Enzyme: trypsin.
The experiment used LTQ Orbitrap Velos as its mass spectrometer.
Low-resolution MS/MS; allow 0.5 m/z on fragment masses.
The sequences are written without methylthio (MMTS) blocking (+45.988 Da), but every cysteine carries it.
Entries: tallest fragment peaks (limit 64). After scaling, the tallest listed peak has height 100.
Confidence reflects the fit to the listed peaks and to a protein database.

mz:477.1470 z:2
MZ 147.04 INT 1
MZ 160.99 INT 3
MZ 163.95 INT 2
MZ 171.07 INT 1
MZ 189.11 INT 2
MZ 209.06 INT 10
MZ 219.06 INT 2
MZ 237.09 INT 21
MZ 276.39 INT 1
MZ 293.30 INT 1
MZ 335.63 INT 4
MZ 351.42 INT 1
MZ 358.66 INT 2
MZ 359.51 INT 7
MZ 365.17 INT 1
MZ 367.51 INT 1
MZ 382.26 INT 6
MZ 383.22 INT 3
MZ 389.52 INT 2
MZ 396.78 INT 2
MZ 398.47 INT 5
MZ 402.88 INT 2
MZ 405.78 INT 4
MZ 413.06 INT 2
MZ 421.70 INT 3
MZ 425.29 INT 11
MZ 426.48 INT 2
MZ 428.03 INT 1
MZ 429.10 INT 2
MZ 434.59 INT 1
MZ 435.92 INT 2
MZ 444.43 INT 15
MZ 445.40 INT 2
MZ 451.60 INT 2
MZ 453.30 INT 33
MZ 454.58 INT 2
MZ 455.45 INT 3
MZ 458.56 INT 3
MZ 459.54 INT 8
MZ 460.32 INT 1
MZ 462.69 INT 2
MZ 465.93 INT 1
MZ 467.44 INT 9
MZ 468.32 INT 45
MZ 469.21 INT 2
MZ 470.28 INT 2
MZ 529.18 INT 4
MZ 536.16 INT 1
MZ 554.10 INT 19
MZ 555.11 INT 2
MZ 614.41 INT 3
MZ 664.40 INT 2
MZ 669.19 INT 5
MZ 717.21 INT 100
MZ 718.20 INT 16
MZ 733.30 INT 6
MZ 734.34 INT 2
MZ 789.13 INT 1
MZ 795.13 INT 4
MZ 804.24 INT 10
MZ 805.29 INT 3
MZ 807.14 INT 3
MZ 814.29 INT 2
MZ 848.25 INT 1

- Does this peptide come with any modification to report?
  No.

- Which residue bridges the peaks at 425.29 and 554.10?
  Gap: 128.81 | Match: glutamate (E) | Residue mass: 129.04

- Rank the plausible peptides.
  * CSYECEK | confident, 99%

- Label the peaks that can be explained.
  717.21 (y5), 468.32 (prec-H2O 2+), 237.09 (b2), 554.10 (y4), 718.20 (y5 isotope), 425.29 (y3), 209.06 (a2), 804.24 (y6), 529.18 (b4), 807.14 (b6), 805.29 (y6 isotope), 555.11 (y4 isotope), 219.06 (b2-H2O), 426.48 (y3 isotope)

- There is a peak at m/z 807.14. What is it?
  The ion b6 gives the peak at m/z 807.14; it corresponds to the first 6 residues (CSYECE), charge 1+.

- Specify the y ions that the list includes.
  y3, y4, y5 and y6.

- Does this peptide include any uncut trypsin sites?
  Zero missed sites.